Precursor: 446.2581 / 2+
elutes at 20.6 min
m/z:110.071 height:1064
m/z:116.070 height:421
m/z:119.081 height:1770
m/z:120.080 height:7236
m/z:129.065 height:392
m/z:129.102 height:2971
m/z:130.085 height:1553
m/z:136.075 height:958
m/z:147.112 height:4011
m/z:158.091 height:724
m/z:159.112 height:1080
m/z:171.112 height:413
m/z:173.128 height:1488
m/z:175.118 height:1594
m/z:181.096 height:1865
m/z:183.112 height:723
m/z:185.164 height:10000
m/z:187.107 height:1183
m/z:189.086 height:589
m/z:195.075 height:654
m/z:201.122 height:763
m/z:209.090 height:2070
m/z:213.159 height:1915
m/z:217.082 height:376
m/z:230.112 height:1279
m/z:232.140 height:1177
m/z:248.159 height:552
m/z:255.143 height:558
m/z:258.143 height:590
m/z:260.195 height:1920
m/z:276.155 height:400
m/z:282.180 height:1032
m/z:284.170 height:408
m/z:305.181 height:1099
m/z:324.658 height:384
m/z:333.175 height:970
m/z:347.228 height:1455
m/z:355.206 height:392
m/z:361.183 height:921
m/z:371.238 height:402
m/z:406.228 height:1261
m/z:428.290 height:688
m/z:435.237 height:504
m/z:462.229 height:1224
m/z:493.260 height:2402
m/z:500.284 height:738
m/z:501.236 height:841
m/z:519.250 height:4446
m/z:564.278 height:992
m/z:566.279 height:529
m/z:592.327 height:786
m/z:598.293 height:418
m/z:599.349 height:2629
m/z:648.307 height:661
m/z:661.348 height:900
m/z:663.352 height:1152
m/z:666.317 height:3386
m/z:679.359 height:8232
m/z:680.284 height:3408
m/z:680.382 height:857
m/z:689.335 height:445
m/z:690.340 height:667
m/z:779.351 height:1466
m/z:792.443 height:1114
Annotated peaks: 185.164 is a2; 679.359 is y7; 147.112 is y1; 129.102 is y1-H2O; 493.260 is y5; 213.159 is b2; 130.085 is y1-NH3; 406.228 is y4; 792.443 is y8; 305.181 is y3; 282.180 is b3-H2O; 661.348 is y7-H2O; 592.327 is y6; 248.159 is y2
Best match: VISVSTGTK (confidence 0.99)
Chemical formula: C38H70N10O14
Theoretical neutral mass: 890.5073 Da
Intensity explained: 38%
Cleavages seen: 8 of 8
From protein: Double-stranded RNA-specific editase 1 (ADARB1, P78563)
Taxon: Homo sapiens
Measured neutral mass: 890.502 Da

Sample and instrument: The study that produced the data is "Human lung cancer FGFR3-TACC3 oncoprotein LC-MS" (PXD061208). Sample organism: Homo sapiens. Sample conditions: strain: A549; material: cell lysate immunoprecipitate; genotype: FGFR3 overexpression; extract: anti-FLAG immunoprecipitation. The proteins were cleaved with trypsin. Acquired on Orbitrap Exploris 480 with HCD.